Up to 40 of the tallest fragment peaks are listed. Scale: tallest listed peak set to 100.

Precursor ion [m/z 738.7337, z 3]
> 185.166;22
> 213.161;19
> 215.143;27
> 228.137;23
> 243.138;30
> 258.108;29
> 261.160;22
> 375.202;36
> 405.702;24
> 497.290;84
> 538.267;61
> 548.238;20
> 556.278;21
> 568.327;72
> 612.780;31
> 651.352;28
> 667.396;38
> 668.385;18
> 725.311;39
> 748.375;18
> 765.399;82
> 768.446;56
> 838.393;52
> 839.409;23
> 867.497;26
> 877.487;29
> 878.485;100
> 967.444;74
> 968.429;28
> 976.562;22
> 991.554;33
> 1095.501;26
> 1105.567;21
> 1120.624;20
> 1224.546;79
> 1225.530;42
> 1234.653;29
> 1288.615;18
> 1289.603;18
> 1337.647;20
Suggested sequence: EAAGK[+43.0058]SSGPTSLFAVTVAPPGAR [0.30]
Peak assignments:
m/z 497.290: y(5)
m/z 765.399: b(16)-H2O++
m/z 568.327: y(6)
m/z 768.446: y(8)
m/z 667.396: y(7)
m/z 556.278: b(12)-H2O++

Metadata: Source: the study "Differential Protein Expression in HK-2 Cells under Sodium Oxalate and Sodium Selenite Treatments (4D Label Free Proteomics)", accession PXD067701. Biological source: Homo sapiens. The sample: strain: HK-2; material: cells. The sample was digested using trypsin. Data were collected with HCD fragmentation on Q Exactive.